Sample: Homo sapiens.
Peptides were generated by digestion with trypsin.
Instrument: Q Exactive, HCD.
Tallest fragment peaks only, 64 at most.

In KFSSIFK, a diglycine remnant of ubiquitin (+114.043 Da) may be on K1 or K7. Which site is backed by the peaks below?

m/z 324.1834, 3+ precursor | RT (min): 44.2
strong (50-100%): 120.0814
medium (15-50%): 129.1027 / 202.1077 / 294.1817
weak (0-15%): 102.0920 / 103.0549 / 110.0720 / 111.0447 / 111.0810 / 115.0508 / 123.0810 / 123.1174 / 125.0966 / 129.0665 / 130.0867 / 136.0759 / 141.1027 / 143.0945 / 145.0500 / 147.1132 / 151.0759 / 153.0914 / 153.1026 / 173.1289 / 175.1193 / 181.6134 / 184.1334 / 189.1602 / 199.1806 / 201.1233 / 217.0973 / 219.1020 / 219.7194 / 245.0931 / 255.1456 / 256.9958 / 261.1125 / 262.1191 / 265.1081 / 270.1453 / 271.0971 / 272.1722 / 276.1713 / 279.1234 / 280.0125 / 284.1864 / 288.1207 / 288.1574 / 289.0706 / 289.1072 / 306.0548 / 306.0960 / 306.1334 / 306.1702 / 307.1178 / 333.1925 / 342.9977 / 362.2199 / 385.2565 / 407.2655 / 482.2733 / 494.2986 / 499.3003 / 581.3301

Judged by y1+ at 147.1132, y2+ at 294.1817 and y4+ at 494.2986, the fit is to K1 and not to K7. The modified site is K1, giving K(gg)FSSIFK.

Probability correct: 0.99
Matched peaks:
imm F 120.0814
y1-H2O+ 129.1027
y2+ 294.1817
y1+ 147.1132
y1-NH3+ 130.0867
y2-H2O+ 276.1713
y4+ 494.2986
int SSI-H2O 270.1453
y3+ 407.2655
y5+ 581.3301
int SSI 288.1574
a2+ 362.2199